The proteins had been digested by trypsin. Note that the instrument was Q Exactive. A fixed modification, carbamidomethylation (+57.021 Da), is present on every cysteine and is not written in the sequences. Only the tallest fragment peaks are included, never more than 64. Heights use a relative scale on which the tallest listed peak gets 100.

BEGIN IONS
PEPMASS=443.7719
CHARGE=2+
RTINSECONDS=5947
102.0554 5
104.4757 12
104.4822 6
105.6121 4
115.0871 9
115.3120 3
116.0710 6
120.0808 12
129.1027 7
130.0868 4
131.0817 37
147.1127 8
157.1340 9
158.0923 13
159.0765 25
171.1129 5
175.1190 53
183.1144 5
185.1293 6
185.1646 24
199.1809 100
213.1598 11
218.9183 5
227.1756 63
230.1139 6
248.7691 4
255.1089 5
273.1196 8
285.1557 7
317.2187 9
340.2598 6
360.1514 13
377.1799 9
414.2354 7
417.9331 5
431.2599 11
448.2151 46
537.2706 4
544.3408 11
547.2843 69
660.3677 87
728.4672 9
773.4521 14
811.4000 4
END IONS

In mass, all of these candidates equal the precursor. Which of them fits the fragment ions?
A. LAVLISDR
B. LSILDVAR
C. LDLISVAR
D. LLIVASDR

It's D: LLIVASDR. In terms of matched b and y ions, the counts are 4 for A, 2 for B, 2 for C and 8 for D.

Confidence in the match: 99%
Peaks accounted for: 131.0817 = AS-CO internal, 158.0923 = y1-NH3, 159.0765 = AS internal, 171.1129 = VA internal, 175.1190 = y1, 185.1646 = IV-CO internal, 199.1809 = a2, 213.1598 = IV internal, 227.1756 = b2, 273.1196 = y2-NH3, 340.2598 = b3, 360.1514 = y3-NH3, 377.1799 = y3, 448.2151 = y4, 547.2843 = y5, 660.3677 = y6, 773.4521 = y7